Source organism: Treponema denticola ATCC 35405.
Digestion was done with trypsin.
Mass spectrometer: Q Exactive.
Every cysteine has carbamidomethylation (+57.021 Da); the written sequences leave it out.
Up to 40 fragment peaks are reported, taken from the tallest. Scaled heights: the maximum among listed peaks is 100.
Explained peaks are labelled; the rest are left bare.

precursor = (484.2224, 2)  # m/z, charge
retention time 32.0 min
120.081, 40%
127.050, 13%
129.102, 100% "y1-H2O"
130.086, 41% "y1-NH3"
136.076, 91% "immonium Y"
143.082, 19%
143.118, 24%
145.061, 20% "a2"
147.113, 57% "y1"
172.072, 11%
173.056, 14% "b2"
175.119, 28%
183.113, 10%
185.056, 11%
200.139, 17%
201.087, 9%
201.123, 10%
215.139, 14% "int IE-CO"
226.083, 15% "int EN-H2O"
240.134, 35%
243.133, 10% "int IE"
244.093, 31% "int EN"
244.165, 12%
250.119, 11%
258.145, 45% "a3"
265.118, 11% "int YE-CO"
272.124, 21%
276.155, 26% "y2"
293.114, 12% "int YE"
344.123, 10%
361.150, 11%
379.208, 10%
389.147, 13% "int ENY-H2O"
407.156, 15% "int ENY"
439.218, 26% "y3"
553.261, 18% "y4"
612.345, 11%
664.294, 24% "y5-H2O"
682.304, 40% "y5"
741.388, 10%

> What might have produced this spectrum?
DGIENYEK (0.99)

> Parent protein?
Uncharacterized protein (TDE_1554, Q73MF4), residues 125 to 132.